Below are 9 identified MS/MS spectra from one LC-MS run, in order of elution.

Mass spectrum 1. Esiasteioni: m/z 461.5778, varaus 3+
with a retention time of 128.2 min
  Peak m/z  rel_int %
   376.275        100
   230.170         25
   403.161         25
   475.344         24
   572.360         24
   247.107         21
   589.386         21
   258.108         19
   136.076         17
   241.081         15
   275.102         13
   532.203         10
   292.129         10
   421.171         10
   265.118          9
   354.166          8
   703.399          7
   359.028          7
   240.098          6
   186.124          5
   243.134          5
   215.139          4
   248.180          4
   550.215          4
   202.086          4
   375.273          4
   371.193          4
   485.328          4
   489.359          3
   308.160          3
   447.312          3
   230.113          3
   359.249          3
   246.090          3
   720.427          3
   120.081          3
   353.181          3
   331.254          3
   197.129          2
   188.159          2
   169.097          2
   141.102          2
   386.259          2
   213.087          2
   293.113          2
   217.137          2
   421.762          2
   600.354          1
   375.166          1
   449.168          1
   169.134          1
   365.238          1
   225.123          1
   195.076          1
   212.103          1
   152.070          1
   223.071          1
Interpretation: EYQELMNVK(+229.16) (near certain, 99%)
Fragment annotation: {"136.076": "imm. Y", "215.139": "int EL-CO", "225.123": "int EL-H2O", "230.113": "int QE-CO", "230.170": "tag ion", "240.098": "int QE-H2O", "243.134": "int EL", "246.090": "int MN", "258.108": "int QE", "265.118": "a_2", "275.102": "b_2-H2O", "292.129": "int YQ", "293.113": "b_2", "353.181": "int QEL-H2O", "359.249": "y_1-NH3", "371.193": "int QEL", "376.275": "y_1", "403.161": "b_3-H2O", "421.171": "b_3", "475.344": "y_2", "532.203": "b_4-H2O", "550.215": "b_4", "572.360": "y_3-NH3", "589.386": "y_3", "703.399": "y_4-NH3", "720.427": "y_4"}

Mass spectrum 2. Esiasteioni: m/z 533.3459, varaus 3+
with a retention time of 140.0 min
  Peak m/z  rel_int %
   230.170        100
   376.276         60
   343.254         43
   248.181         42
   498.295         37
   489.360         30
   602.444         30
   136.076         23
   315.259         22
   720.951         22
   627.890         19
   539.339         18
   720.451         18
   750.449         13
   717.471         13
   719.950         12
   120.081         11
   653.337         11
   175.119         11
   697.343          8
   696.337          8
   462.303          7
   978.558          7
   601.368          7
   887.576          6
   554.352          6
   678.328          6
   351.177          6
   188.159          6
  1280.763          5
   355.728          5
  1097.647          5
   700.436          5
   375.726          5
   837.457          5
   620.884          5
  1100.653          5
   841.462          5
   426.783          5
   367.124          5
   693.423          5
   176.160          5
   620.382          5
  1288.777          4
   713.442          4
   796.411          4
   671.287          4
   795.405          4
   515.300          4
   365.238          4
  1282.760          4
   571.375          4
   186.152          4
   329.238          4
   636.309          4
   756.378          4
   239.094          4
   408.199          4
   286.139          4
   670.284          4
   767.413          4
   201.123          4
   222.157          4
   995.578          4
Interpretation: (+229.16)-IPNRGIDLLK(+229.16) with an M+1 precursor (near certain, 99%)
Fragment annotation: {"230.170": "tag ion", "286.139": "int GID", "315.259": "a_1", "343.254": "b_1", "355.728": "b_4 2+", "375.726": "b_5-NH3 2+", "376.276": "y_1", "489.360": "y_2", "498.295": "b_7 2+", "554.352": "b_3", "602.444": "y_3", "627.890": "y_9 2+", "653.337": "int PNRGID", "693.423": "b_4-NH3", "717.471": "y_4", "750.449": "b_5-NH3", "887.576": "y_6", "978.558": "b_7-NH3", "995.578": "b_7"}

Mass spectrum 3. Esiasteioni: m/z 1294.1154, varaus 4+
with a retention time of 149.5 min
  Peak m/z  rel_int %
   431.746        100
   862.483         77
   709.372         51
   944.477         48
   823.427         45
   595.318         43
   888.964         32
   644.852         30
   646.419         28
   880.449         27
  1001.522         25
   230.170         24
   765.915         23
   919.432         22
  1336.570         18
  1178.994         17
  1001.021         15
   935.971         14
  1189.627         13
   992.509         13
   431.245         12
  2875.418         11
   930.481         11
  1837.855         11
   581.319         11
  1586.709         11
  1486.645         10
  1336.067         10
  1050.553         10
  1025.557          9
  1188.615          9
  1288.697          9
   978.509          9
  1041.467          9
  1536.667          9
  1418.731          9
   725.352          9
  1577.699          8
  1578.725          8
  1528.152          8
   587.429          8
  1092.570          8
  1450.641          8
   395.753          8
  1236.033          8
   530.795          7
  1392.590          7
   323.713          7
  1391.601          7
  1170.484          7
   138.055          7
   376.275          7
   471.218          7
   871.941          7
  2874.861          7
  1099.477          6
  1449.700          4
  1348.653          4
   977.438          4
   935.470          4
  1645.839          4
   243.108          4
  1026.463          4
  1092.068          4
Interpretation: (+229.16)-K(+229.16)C(+57.02)DPTEVELDNQIVTATQSNIC(+57.02)DEDSATETC(+57.02)YTYDRNK(+229.16) with an M+2 precursor (very likely, 95%)
Fragment annotation: {"230.170": "tag ion", "243.108": "int NQ", "323.713": "y_3 2+", "376.275": "y_1", "431.746": "b_3 2+", "471.218": "int LDNQ", "530.795": "b_5 2+", "587.429": "b_1", "595.318": "b_6 2+", "644.852": "b_7 2+", "646.419": "y_3", "709.372": "b_8 2+", "725.352": "y_9 2+", "765.915": "b_9 2+", "823.427": "b_10 2+", "862.483": "b_3", "871.941": "b_11-NH3 2+", "880.449": "b_11 2+", "919.432": "y_13 2+", "935.470": "b_12-H2O 2+", "935.971": "b_12-NH3 2+", "944.477": "b_12 2+", "992.509": "b_13-NH3 2+", "1001.021": "b_13 2+", "1001.522": "b_13 2+ M+1", "1025.557": "y_6", "1041.467": "y_15 2+", "1050.553": "b_14 2+", "1092.068": "b_15-H2O 2+", "1092.570": "b_15-NH3 2+", "1170.484": "y_17-NH3 2+", "1178.994": "y_17 2+", "1188.615": "y_7", "1189.627": "b_6", "1288.697": "b_7", "1336.067": "y_20 2+", "1336.570": "y_20 2+ M+1", "1348.653": "y_8", "1391.601": "y_21-NH3 2+", "1449.700": "y_9", "1528.152": "y_24-NH3 2+", "1536.667": "y_24 2+", "1577.699": "y_25-NH3 2+", "1645.839": "b_10", "1837.855": "y_13"}

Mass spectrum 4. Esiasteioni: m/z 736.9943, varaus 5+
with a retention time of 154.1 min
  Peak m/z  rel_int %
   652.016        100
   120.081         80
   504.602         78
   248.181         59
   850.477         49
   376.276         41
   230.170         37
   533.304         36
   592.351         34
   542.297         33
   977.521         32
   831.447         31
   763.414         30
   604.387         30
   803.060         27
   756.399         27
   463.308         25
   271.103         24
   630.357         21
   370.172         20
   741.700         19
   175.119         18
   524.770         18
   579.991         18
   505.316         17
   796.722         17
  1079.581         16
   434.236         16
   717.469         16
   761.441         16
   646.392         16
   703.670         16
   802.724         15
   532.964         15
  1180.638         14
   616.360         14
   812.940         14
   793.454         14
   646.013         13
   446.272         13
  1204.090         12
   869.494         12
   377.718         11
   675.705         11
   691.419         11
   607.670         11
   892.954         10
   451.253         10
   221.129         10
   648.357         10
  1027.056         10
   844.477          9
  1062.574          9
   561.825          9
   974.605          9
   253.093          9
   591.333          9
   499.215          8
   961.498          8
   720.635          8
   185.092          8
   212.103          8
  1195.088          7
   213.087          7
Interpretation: (+229.16)-RGPESLPVGHHDIITDVATFQTTQGFIVTASR with an M+1 precursor (near certain, 98%)
Fragment annotation: {"120.081": "imm. F", "175.119": "y_1", "230.170": "tag ion", "253.093": "int HD", "434.236": "y_4", "504.602": "b_12 3+", "533.304": "y_5", "542.297": "b_13 3+", "561.825": "b_9 2+", "579.991": "b_14 3+", "630.357": "b_10 2+", "646.392": "y_6", "652.016": "b_16 3+", "756.399": "b_12 2+", "793.454": "y_7", "812.940": "b_13 2+", "850.477": "y_8", "977.521": "b_16 2+", "1027.056": "b_17 2+", "1062.574": "b_18 2+", "1079.581": "y_10", "1180.638": "y_11"}

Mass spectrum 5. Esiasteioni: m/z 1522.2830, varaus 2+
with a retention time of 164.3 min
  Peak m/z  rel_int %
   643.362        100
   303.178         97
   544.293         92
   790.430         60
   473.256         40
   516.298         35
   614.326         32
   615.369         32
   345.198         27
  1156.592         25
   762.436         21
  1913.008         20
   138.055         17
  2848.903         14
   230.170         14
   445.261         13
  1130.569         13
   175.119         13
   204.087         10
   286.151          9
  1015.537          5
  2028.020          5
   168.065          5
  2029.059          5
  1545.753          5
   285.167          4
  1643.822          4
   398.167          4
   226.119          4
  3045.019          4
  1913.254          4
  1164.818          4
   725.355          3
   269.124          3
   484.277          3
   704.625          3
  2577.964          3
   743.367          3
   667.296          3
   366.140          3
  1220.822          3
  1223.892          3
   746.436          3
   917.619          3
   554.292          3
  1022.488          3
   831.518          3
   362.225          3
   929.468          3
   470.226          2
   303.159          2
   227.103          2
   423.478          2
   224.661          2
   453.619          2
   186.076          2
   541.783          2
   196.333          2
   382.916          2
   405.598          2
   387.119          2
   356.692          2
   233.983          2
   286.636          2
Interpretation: (+229.16)-DQAVFPQN(+0.98)GLVVSSVDVQSVEPVDQR with an M+1 precursor (very likely, 90%)
Fragment annotation: {"175.119": "y_1", "226.119": "int PQ", "227.103": "int EP", "230.170": "tag ion", "285.167": "y_2-H2O", "286.151": "y_2-NH3", "303.178": "y_2", "345.198": "b_1", "398.167": "int PQN(+0.98)G", "445.261": "a_2", "473.256": "b_2", "516.298": "a_3", "544.293": "b_3", "614.326": "y_5", "615.369": "a_4", "643.362": "b_4", "725.355": "y_6-H2O", "743.367": "y_6", "762.436": "a_5", "790.430": "b_5", "929.468": "y_8", "1015.537": "b_7", "1130.569": "b_8", "1156.592": "y_10", "1643.822": "y_15", "1913.008": "y_18", "2028.020": "y_19"}

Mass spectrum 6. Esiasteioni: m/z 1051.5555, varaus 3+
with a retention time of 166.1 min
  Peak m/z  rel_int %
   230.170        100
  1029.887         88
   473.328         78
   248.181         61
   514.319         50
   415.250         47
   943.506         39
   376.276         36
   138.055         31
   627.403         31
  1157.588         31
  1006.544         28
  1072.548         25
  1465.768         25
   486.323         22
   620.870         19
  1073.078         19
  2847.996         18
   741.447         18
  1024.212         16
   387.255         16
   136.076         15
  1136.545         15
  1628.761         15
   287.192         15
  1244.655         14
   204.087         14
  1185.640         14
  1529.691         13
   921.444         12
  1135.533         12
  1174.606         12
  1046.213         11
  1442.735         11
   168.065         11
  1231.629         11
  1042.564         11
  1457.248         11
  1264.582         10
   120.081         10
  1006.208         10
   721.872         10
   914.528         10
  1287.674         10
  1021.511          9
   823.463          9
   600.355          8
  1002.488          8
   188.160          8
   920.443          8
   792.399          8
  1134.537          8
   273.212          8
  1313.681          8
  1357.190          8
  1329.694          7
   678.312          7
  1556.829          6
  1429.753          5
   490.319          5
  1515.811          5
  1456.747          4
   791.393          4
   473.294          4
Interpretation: (+229.16)-GQVLNSDELQELYEGLRLNNM(+15.99)NK(+229.16) with an M+1 precursor (near certain, 98%)
Fragment annotation: {"136.076": "imm. Y", "230.170": "tag ion", "287.192": "b_1", "376.276": "y_1", "387.255": "a_2", "415.250": "b_2", "473.294": "y_2-NH3", "486.323": "a_3", "490.319": "y_2", "514.319": "b_3", "627.403": "b_4", "741.447": "b_5", "914.528": "y_6-CH4SO", "943.506": "b_7", "1029.887": "precursor-CH4SO 3+", "1072.548": "b_8", "1185.640": "b_9", "1313.681": "b_10", "1442.735": "b_11"}

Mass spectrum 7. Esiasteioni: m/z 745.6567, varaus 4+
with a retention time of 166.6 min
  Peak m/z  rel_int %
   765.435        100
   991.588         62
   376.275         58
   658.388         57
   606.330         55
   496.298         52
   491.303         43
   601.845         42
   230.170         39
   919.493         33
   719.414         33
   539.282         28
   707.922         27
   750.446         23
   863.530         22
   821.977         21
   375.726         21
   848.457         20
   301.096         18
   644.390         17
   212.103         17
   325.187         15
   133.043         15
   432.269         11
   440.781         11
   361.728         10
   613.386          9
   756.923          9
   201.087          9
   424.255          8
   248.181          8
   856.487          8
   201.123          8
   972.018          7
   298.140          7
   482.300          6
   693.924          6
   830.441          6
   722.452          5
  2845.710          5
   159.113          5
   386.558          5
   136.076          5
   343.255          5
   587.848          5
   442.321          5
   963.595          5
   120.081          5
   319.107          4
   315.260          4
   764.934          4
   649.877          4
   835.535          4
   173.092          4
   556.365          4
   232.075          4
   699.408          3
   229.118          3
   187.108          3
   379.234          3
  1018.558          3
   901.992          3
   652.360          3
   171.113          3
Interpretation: (+229.16)-IVNGHLQPNLVDLC(+57.02)ASVAELDDK(+229.16) with an M+1 precursor (near certain, 99%)
Fragment annotation: {"133.043": "imm. C(cam)", "159.113": "int SV-CO", "171.113": "int VA", "173.092": "int AE-CO", "187.108": "int SV", "201.087": "int AE", "201.123": "int DL-CO", "212.103": "int PN", "229.118": "int DL", "230.170": "tag ion", "232.075": "int C(+57.02)A", "301.096": "int C(+57.02)AS-H2O", "315.260": "a_1", "319.107": "int C(+57.02)AS", "325.187": "int PNL", "343.255": "b_1", "375.726": "b_5 2+", "376.275": "y_1", "424.255": "int PNLV", "432.269": "b_6 2+", "442.321": "b_2", "491.303": "y_2", "496.298": "b_7 2+", "539.282": "int PNLVD", "556.365": "b_3", "601.845": "b_9 2+", "606.330": "y_3", "613.386": "b_4", "649.877": "b_10-NH3 2+", "658.388": "b_10 2+", "699.408": "b_11-NH3 2+", "707.922": "b_11 2+", "719.414": "y_4", "722.452": "a_5", "750.446": "b_5", "756.923": "b_12-NH3 2+", "765.435": "b_12 2+", "821.977": "b_13 2+", "830.441": "y_5-H2O", "835.535": "a_6", "848.457": "y_5", "863.530": "b_6", "901.992": "b_14 2+", "919.493": "y_6", "963.595": "a_7", "972.018": "b_16-H2O 2+", "991.588": "b_7", "1018.558": "y_7"}

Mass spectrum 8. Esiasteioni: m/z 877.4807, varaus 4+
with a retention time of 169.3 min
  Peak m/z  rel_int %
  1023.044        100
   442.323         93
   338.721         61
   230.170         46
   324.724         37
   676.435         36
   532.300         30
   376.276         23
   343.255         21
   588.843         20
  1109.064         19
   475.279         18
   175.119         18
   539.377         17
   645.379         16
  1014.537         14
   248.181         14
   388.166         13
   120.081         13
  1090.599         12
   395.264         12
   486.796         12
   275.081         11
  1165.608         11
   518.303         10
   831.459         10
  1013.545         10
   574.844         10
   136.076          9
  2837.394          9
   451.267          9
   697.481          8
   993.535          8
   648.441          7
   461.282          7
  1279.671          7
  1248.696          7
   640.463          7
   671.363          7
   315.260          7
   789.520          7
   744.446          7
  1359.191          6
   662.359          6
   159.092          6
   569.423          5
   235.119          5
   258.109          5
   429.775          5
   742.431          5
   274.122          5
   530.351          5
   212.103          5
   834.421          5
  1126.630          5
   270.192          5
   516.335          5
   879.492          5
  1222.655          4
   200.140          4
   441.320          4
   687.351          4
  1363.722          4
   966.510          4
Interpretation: (+229.16)-IVPHIC(+57.02)NLLGDPNSQVRDAAINSLVEIYR with an M+1 precursor (very likely, 90%)
Fragment annotation: {"136.076": "imm. Y", "175.119": "y_1", "212.103": "int PN", "230.170": "tag ion", "235.119": "int PH", "258.109": "int DAA", "274.122": "int IC(+57.02)", "275.081": "int C(+57.02)N", "315.260": "a_1", "338.721": "b_4 2+", "343.255": "b_1", "388.166": "int IC(+57.02)N", "395.264": "b_5 2+", "442.323": "b_2", "451.267": "y_3", "475.279": "b_6 2+", "532.300": "b_7 2+", "539.377": "b_3", "588.843": "b_8 2+", "645.379": "b_9 2+", "648.441": "a_4", "676.435": "b_4", "789.520": "b_5", "879.492": "y_7", "993.535": "y_8", "1014.537": "y_18-NH3 2+", "1023.044": "y_18 2+", "1109.064": "y_20 2+", "1165.608": "y_21 2+", "1248.696": "y_11", "1359.191": "y_24 2+", "1363.722": "y_12"}

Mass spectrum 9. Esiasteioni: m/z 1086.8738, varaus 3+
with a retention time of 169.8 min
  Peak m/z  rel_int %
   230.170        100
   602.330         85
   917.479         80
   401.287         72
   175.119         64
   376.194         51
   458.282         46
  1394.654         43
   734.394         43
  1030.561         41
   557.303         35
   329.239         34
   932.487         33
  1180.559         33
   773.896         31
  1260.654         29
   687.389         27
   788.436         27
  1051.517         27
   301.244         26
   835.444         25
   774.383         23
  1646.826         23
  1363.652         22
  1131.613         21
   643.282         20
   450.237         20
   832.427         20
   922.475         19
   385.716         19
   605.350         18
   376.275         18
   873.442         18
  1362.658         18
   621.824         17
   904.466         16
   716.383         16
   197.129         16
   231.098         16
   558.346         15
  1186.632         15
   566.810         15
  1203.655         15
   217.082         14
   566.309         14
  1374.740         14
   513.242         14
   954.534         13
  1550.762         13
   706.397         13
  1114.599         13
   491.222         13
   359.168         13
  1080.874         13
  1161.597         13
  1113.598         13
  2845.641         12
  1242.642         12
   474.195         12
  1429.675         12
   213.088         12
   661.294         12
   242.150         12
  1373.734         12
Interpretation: (+229.16)-VEFETSEEVDVTPTFDTMGLREDLLR with an M+1 precursor (near certain, 99%)
Fragment annotation: {"175.119": "y_1", "213.088": "int ET-H2O", "217.082": "int SE", "230.170": "tag ion", "231.098": "int ET", "301.244": "a_1", "329.239": "b_1", "401.287": "y_3", "458.282": "b_2", "602.330": "y_10 2+", "605.350": "b_3", "706.397": "a_4", "716.383": "b_4-H2O", "734.394": "b_4", "832.427": "y_14 2+", "835.444": "b_5", "904.466": "b_6-H2O", "922.475": "b_6", "932.487": "y_16 2+", "954.534": "y_8-NH3", "1051.517": "b_7", "1080.874": "precursor-NH3 3+", "1180.559": "b_8", "1186.632": "y_10-NH3", "1203.655": "y_10", "1362.658": "b_22-H2O 2+", "1394.654": "b_10", "1646.826": "y_14-NH3"}

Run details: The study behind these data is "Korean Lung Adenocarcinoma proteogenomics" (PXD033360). The biological source of the sample is Homo sapiens. Protein cleavage by trypsin. Instrument = Q Exactive; fragmentation = HCD.